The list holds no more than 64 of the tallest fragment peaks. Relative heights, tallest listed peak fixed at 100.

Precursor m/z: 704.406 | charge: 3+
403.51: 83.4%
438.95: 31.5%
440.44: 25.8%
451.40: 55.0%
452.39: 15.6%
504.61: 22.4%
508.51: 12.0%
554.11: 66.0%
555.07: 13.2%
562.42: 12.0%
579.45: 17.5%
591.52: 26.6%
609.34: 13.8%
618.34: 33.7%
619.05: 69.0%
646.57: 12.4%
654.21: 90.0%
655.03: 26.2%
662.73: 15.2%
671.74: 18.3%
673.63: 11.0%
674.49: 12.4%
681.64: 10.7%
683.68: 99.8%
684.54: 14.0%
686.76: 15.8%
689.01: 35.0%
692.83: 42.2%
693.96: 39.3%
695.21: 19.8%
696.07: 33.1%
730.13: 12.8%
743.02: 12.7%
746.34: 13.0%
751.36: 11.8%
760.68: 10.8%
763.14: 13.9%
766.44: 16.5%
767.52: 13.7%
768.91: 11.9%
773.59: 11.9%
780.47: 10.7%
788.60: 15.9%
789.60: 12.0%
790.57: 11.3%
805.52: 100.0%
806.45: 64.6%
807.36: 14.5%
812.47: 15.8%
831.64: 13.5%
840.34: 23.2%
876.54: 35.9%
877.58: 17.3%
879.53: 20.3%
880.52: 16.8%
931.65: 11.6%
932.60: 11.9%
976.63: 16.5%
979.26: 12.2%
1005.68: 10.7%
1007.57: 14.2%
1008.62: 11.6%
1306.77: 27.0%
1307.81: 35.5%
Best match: [TMTpro]-LNSFIQVEAPEQK[TMTpro]
ID confidence: confident
PTMs: a TMTpro tag on the N-terminus and a TMTpro tag on K13; Formula: C83[13C]14H157N19[15N]4O28; Explained intensity: 47%; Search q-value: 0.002; From protein: Adenomatous polyposis coli protein (Apc, P70478); Protein positions: 2721-2733; Taxon: Rattus norvegicus; Stretches of unproven order: L1-F4, P10-E11
What each peak is:
451.40,y(1)
579.45,y(2)
805.52,y(4)
403.51,y(4)²⁺
876.54,y(5)
438.95,y(5)²⁺
1005.68,y(6)
673.63,y(9)²⁺
766.44,b(4)
879.53,b(5)
1007.57,b(6)
504.61,b(6)²⁺
554.11,b(7)²⁺
618.34,b(8)²⁺
1306.77,b(9)
654.21,b(9)²⁺
562.42,y(2)-NH3
609.34,b(8)-H2O²⁺
452.39,y(1)+i
806.45,y(4)+i
877.58,y(5)+i
1008.62,b(6)+i

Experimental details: The specimen is from Rattus norvegicus. Sample details: material: neurointermediate lobe of pituitary; strain: Sprague Dawley; fraction: 10. Cleavage enzyme: trypsin. For these measurements the instrument was Orbitrap Fusion Lumos and fragmentation was done by CID. Fragment masses are of low resolution, good to about 0.5 m/z.